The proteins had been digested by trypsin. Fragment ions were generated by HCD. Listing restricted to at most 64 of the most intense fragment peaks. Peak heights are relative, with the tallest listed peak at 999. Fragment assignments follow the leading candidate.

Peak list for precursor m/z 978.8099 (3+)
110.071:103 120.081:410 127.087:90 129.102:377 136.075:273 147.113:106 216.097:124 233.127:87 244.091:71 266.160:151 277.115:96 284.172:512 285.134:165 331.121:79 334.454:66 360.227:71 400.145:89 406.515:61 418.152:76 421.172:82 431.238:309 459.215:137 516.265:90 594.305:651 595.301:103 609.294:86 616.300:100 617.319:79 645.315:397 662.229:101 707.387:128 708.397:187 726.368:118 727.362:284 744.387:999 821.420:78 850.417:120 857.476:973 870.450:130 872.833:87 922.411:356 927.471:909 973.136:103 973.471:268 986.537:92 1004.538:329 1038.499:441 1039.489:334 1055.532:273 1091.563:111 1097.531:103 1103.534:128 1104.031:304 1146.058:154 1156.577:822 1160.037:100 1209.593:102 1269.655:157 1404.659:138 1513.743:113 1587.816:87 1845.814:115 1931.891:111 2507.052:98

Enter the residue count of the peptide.
26 residues in total.

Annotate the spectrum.
m/z 147.113: y1 +K
m/z 284.172: y2 +H
m/z 431.238: y3 +F
m/z 594.305: y4 +Y
m/z 707.387: y5 +I
m/z 870.450: y6 +Y
m/z 927.471: y7 +G
m/z 1055.532: y8 +Q
m/z 1156.577: y9 +T
m/z 1269.655: y10 +L
m/z 1513.743: y12 +DE
m/z 922.411: y16++
m/z 1039.489: y18++ +FS
m/z 459.215: b4
m/z 645.315: b6 +SV
m/z 744.387: b7 +V
m/z 857.476: b8 +I
m/z 1004.538: b9 +F
m/z 1091.563: b10 +S
m/z 129.102: y1-H2O
m/z 266.160: y2-H2O
m/z 1038.499: y8-NH3
m/z 726.368: b7-H2O
m/z 727.362: b7-NH3
m/z 986.537: b9-H2O
m/z 1404.659: b14-NH3
m/z 973.136: prec-NH3+++
m/z 216.097: internal-NT
m/z 244.091: internal-GEG
m/z 285.134: internal-FH
m/z 360.227: internal-VIF
m/z 421.172: internal-FSGE
m/z 110.071: imm H
m/z 120.081: imm F
m/z 136.075: imm Y
m/z 973.471: prec-NH3+++ iso1

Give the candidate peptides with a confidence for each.
KNTDSVVIFSGEGSDELTQGYIYFHK (0.99)

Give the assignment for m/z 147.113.
The annotation at m/z 147.113 is y1, which stands for the last residue (K), charge 1+.